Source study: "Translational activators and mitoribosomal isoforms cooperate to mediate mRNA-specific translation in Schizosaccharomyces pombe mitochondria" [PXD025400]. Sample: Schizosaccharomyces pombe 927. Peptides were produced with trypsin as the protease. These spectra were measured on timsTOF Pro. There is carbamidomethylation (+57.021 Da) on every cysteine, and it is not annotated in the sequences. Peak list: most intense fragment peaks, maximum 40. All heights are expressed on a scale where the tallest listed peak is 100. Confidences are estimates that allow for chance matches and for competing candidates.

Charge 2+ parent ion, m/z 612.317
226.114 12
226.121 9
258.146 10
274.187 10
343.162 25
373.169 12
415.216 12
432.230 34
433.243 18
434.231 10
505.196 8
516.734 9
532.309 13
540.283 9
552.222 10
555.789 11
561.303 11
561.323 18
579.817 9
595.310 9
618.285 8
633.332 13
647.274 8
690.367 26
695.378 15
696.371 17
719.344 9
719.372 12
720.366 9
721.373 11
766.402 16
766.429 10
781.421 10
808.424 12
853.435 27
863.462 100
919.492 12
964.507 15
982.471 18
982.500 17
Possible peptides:
* SATTPAYVGGATK - 99%
Modified residues: none | Monoisotopic mass: 1222.6194 Da | Explained intensity: 39% | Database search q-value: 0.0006 | Protein: Protein lsd90 (lsd90, A9ZLL8) | Taxon: Schizosaccharomyces pombe
Fragment assignments: y(6)-NH3(2+) (258.146), b(4)-H2O (343.162), y(9)(2+) (432.230), y(5) (433.243), y(6) (532.309), y(7) (695.378), y(8) (766.402), y(9) (863.462), y(10) (964.507)
Probably mixed in: DKEYETLAEK, charge 2, m/z 613.30; its peaks: b(3) (373.169), y(5) (561.323), y(6) (690.367), y(7) (853.435), y(8) (982.471)